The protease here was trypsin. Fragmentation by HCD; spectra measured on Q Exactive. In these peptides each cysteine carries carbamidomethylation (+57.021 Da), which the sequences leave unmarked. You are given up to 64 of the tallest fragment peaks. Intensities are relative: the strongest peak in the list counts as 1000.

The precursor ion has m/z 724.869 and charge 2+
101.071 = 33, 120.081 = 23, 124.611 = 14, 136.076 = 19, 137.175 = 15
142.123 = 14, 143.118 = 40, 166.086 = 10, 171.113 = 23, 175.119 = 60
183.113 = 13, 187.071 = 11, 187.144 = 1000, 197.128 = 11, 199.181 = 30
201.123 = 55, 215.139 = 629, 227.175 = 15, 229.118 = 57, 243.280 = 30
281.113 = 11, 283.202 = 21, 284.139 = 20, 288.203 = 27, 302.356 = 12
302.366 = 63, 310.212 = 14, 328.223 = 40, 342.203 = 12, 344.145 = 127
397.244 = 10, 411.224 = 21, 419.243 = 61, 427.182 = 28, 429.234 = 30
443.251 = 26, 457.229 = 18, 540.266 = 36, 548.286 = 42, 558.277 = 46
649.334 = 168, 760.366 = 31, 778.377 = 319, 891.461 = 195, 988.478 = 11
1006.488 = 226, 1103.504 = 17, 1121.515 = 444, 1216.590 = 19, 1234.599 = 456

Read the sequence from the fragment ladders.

Neutral mass 1447.723 Da (precursor m/z 724.869, 2+).

Beginning at water plus a proton (19.018), read the y ions from the C-terminus:
y1 175.119: +156.101 = R
y2 288.203: +113.084 = L/I
y3 419.243: +131.040 = M
y4 548.286: +129.043 = E
y5 649.334: +101.048 = T
y6 778.377: +129.043 = E
y7 891.461: +113.084 = L/I
y8 1006.488: +115.027 = D
y9 1121.515: +115.027 = D
y10 1234.599: +113.084 = L/I
Step from the last y ion to MH+: 214.13 = a gap (could be L/I + T, in either order)

b series (read from the N-terminus; start 1.007, a proton):
b2 215.139: +214.132 = a gap (could be L/I + T, in either order)
b3 328.223: +113.084 = L/I
b4 443.251: +115.028 = D
b5 558.277: +115.026 = D

Reading, N- to C-terminus: [214.132 Da]LDDLETEMLR (unresolved stretches are given as masses). Each L may be isoleucine.

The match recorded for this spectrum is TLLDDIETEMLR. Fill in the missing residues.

The gap of 214.132 is TL, calculated 214.132.
Calculated mass 1447.723 Da; observed 1447.723 Da.

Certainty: very strong
Labelled peaks:
m/z 187.144: a(2)
m/z 215.139: b(2)
m/z 1234.599: y(10)
m/z 1121.515: y(9)
m/z 778.377: y(6)
m/z 1006.488: y(8)
m/z 891.461: y(7)
m/z 649.334: y(5)
m/z 344.145: int. LDD
m/z 419.243: y(3)
m/z 175.119: y(1)
m/z 229.118: int. LD
m/z 201.123: int. LD-28
m/z 558.277: b(5)
m/z 548.286: y(4)
m/z 328.223: b(3)
m/z 540.266: b(5)-18
m/z 760.366: y(6)-18
m/z 199.181: int. LL-28
m/z 288.203: y(2)
m/z 443.251: b(4)
m/z 1216.590: y(10)-18
m/z 457.229: int. LLDD
m/z 1103.504: y(9)-18
m/z 227.175: int. LL
m/z 310.212: b(3)-18
m/z 342.203: int. LLD
m/z 988.478: y(8)-18
m/z 197.128: b(2)-18